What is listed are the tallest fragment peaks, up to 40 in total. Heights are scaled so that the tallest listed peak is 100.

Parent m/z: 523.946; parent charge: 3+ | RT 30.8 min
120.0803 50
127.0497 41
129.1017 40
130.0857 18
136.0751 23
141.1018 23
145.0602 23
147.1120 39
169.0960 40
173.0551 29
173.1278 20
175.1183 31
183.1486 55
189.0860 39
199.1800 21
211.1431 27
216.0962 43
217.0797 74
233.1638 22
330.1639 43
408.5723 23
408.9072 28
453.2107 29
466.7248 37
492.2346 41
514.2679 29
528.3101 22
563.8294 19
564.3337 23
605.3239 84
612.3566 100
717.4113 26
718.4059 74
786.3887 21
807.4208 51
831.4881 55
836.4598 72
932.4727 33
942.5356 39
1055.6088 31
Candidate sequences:
* GDSSPALNDSLRPLK (fairly high)
PTMs: none | Chemical formula: C66H112N20O24 | Protein: Conserved oligomeric Golgi complex subunit 5 (cogc-5, P91151) | Species: Caenorhabditis elegans | Precursor neutral mass: 1568.816 Da | Residues whose order the peaks leave open: G1-D2, N8-L14
Ion assignments: y11++ (612.36); y1-H2O (129.10); y1 (147.11); y8 (942.54); y9 (1055.61); b2 (173.06); y10++ isotope (564.33); a2 (145.06); y9++ (528.31); y10++ (563.83); y1-NH3 (130.09)

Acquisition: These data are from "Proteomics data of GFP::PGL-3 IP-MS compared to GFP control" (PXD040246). Organism: Caenorhabditis elegans. The sample: material: embryos; treatment: heat stress (26 °C); extract: GFP-Trap immunoprecipitation. Digestion protease: trypsin. The fragmentation method was HCD, and the measurements were made on Orbitrap Exploris 480.